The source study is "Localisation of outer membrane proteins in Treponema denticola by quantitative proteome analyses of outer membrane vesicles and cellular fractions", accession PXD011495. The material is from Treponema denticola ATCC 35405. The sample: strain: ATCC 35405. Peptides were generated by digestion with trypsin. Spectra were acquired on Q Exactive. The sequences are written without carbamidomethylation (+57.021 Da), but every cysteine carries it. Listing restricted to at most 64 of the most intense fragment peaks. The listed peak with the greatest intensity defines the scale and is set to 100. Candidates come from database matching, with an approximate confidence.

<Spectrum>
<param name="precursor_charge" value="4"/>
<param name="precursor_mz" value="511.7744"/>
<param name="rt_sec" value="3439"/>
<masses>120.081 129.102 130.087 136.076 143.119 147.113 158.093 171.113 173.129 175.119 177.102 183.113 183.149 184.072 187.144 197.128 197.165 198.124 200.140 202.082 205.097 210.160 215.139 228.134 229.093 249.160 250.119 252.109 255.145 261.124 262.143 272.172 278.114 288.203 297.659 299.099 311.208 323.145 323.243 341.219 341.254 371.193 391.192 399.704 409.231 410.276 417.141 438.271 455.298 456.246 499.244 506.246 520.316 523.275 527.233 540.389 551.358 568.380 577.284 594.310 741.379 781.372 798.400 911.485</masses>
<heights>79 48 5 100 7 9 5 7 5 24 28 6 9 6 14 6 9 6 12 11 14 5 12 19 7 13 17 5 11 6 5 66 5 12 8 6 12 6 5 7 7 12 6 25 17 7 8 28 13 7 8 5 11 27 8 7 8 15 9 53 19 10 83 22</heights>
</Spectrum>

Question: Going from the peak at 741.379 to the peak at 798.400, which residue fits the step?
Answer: The separation is 57.021, consistent with glycine (G) at residue mass 57.021.

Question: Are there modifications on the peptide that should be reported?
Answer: Negative.

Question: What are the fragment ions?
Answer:
175.119	y1
272.172	y2
409.231	y3
523.275	y4
262.143	y4 2+
594.310	y5
297.659	y5 2+
741.379	y6
371.193	y6 2+
798.400	y7
399.704	y7 2+
911.485	y8
456.246	y8 2+
341.254	b3
455.298	b4
568.380	b5
158.093	y1-NH3
255.145	y2-NH3
506.246	y4-NH3
577.284	y5-NH3
781.372	y7-NH3
391.192	y7-NH3 2+
210.160	b2-H2O
323.243	b3-H2O
438.271	b4-NH3
551.358	b5-NH3
540.389	a5
143.119	internal-LG-CO
171.113	internal-LG
177.102	internal-GF-CO
184.072	internal-SN-H2O
200.140	internal-IN-CO
202.082	internal-SN
205.097	internal-GF
228.134	internal-IN
229.093	internal-NN
250.119	internal-NY-CO
252.109	internal-NH
278.114	internal-NY
323.145	internal-ANH
341.219	internal-INL
120.081	imm F
136.076	imm Y

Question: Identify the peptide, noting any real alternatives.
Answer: KVINLSSNNYLGFANHPR
Confidence: confident

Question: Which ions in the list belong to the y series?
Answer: y1, y2, y3, y4, y5, y6, y7 and y8.

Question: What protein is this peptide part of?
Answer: 8-amino-7-oxononanoate synthase (TDE_2194, Q73KM3), residues 43 to 60.

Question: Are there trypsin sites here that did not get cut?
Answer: 1, on the C-terminal side of K1.